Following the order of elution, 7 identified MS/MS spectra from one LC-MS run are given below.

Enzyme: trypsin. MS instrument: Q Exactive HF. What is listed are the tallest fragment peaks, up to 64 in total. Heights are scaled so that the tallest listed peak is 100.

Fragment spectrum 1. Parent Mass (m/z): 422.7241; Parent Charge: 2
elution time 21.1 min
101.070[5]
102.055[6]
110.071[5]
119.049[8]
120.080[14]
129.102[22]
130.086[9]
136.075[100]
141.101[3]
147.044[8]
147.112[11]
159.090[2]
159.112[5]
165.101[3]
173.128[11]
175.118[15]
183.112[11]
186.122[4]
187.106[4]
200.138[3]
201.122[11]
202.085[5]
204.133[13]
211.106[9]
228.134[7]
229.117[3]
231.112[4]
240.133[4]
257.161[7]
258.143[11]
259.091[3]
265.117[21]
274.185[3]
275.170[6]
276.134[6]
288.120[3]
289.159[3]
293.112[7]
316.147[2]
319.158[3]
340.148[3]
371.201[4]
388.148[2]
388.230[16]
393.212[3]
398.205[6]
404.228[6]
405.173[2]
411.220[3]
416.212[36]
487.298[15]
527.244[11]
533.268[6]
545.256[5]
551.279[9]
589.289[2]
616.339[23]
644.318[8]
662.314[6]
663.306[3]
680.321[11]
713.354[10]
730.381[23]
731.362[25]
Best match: ISVEPDGK
Probability: 0.99
Modified residues: none | Theoretical neutral mass: 843.4338 Da | Error: -0.2 ppm | Intensity explained: 36%
Labelled peaks: y1 at 147.112; y2 at 204.133; y3 at 319.158; y4 at 416.212; y5 at 545.256; y6 at 644.318; y7 at 731.362; b2 at 201.122; y1-H2O at 129.102; y1-NH3 at 130.086; y2-H2O at 186.122; y2-NH3 at 187.106; y4-H2O at 398.205; y5-H2O at 527.244; y7-H2O at 713.354; b2-H2O at 183.112; b4-H2O at 411.220; b7-H2O at 680.321; a2 at 173.128; int SVE at 316.147; immonium E at 102.055

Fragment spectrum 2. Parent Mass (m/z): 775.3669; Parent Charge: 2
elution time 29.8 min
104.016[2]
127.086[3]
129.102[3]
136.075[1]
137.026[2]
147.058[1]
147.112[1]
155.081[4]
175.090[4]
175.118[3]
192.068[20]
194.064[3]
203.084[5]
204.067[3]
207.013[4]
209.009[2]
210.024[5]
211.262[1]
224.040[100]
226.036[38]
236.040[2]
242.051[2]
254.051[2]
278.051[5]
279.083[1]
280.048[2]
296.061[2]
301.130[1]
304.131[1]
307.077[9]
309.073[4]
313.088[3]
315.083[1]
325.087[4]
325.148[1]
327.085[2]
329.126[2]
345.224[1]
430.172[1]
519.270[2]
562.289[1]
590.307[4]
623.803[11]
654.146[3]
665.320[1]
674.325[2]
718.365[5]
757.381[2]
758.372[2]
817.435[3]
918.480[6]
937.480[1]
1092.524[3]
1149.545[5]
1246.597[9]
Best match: AMTPGC[+71.0371]TVQAC[+71.0371]GLR
Probability: 0.90
Labelled peaks: y1 at 175.118; y3 at 345.224; y4 at 519.270; y5 at 590.307; y6 at 718.365; y7 at 817.435; y8 at 918.480; y9 at 1092.524; y10 at 1149.545; y11 at 1246.597; y11++ at 623.803; y12++ at 674.325; b2 at 203.084; b3 at 304.131; y12-H2O++ at 665.320; a2 at 175.090; int PGC[+71.0371] at 329.126; int TPGC[+71.0371] at 430.172

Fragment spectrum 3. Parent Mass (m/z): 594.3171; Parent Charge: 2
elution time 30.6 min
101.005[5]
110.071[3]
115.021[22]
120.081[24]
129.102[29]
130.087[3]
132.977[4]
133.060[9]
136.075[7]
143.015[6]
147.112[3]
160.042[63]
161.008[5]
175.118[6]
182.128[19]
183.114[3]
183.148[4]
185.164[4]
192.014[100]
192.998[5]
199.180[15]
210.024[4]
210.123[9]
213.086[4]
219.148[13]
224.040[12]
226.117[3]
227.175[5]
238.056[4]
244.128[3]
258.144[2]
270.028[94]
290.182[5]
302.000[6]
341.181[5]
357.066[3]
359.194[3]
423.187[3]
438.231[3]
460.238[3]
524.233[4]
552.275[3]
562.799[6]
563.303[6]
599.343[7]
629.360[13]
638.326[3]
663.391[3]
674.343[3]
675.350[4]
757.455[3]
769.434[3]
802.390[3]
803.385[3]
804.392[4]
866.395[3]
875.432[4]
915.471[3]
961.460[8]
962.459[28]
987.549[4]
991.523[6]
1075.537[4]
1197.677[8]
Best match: ILSAEEELQR
Probability: 0.90
Modified residues: none | Theoretical neutral mass: 1186.6194 Da | Error: +0.2 ppm | Intensity explained: 6%
Labelled peaks: y1 at 175.118; y5 at 674.343; y6 at 803.385; y8 at 961.460; b2 at 227.175; a2 at 199.180

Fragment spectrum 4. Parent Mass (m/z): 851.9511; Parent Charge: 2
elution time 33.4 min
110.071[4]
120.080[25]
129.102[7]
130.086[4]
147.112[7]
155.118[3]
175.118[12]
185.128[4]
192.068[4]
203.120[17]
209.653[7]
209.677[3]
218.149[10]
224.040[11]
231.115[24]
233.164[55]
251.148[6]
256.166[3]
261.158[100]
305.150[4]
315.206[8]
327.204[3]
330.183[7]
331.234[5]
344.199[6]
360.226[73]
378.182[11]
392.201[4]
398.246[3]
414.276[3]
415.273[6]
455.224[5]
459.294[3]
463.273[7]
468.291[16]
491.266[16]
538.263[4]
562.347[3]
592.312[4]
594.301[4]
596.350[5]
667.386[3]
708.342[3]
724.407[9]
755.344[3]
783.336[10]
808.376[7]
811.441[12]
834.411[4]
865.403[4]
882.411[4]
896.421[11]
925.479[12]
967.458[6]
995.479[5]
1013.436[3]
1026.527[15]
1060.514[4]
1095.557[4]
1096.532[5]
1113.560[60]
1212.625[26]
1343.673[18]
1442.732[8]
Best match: FLVMVSTNSGAQHIAK
Probability: 0.99
Modified residues: none | Theoretical neutral mass: 1701.8872 Da | Error: +0.2 ppm | Intensity explained: 77%
Labelled peaks: y1 at 147.112; y2 at 218.149; y3 at 331.234; y4 at 468.291; y5 at 596.350; y6 at 667.386; y7 at 724.407; y8 at 811.441; y9 at 925.479; y10 at 1026.527; y11 at 1113.560; y12 at 1212.625; y13 at 1343.673; y14 at 1442.732; b2 at 261.158; b3 at 360.226; b4 at 491.266; y1-H2O at 129.102; y1-NH3 at 130.086; y11-H2O at 1095.557; y11-NH3 at 1096.532; a2 at 233.164; a4 at 463.273; int IA at 185.128; int VM-CO at 203.120; int VM at 231.115; int HI at 251.148; int VMV at 330.183; int LVM at 344.199; immonium H at 110.071; immonium F at 120.080

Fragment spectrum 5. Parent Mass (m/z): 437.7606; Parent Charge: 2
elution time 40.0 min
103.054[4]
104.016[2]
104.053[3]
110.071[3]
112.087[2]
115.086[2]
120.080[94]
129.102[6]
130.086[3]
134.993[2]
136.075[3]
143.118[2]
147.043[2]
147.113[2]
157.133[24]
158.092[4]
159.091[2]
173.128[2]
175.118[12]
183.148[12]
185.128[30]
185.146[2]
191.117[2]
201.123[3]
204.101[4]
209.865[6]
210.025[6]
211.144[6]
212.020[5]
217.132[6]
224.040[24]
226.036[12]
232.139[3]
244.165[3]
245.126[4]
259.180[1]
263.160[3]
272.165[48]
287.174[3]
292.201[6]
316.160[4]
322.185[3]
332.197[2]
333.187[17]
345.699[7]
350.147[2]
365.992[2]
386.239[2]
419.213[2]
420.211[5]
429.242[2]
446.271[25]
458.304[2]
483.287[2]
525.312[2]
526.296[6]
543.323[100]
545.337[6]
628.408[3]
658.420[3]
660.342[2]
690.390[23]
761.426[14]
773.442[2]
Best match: LAFPLTGR
Probability: 0.99
Modified residues: none | Theoretical neutral mass: 873.5072 Da | Error: -0.7 ppm | Intensity explained: 75%
Labelled peaks: y1 at 175.118; y2 at 232.139; y3 at 333.187; y4 at 446.271; y5 at 543.323; y5++ at 272.165; y6 at 690.390; y6++ at 345.699; y7 at 761.426; b2 at 185.128; b3 at 332.197; y1-NH3 at 158.092; y3-NH3 at 316.160; y5-H2O at 525.312; y5-NH3 at 526.296; y5-H2O++ at 263.160; a2 at 157.133; int PL-CO at 183.148; int PL at 211.144; int FP-CO at 217.132; int FP at 245.126; immonium R-NH3 at 112.087; immonium F at 120.080

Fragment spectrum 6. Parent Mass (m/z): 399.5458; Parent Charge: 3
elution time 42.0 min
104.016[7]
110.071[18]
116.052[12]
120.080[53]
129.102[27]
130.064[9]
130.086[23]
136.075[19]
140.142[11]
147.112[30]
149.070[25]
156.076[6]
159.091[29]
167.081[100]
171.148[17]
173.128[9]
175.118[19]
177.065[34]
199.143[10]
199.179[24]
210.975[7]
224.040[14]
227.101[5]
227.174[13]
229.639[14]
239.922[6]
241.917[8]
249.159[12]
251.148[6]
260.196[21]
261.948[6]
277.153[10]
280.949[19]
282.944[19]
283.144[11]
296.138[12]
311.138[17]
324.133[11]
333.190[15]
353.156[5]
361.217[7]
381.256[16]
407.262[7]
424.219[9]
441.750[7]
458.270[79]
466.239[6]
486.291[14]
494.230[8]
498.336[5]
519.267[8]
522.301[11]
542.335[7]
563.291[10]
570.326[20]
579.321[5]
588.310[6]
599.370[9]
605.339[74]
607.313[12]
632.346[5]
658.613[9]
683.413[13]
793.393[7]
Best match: AGGEHLLWWK
Probability: 0.90
Modified residues: none | Theoretical neutral mass: 1195.6138 Da | Error: +1.5 ppm | Intensity explained: 16%
Labelled peaks: y1 at 147.112; y2 at 333.190; y3 at 519.267; y4 at 632.346; y6++ at 441.750; y9++ at 563.291; y1-H2O at 129.102; y1-NH3 at 130.086; immonium H at 110.071; immonium W at 159.091

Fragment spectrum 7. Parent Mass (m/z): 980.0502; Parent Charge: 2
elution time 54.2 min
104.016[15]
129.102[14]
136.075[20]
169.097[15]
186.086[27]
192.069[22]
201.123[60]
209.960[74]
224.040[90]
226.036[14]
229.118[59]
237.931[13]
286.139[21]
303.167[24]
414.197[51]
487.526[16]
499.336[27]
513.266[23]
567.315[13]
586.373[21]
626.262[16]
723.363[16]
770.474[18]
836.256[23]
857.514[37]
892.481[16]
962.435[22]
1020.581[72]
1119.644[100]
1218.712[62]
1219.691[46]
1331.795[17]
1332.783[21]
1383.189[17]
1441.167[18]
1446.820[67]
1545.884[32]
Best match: DLGQVDLVVYSLASPVRK
Probability: 0.99
Modified residues: none | Theoretical neutral mass: 1958.0837 Da | Error: +1.1 ppm | Intensity explained: 61%
Labelled peaks: y4 at 499.336; y5 at 586.373; y7 at 770.474; y8 at 857.514; y9 at 1020.581; y10 at 1119.644; y11 at 1218.712; y12 at 1331.795; y13 at 1446.820; y14 at 1545.884; b2 at 229.118; b3 at 286.139; b4 at 414.197; b5 at 513.266; y1-H2O at 129.102; b7-H2O at 723.363; a2 at 201.123; int GQ at 186.086; immonium Y at 136.075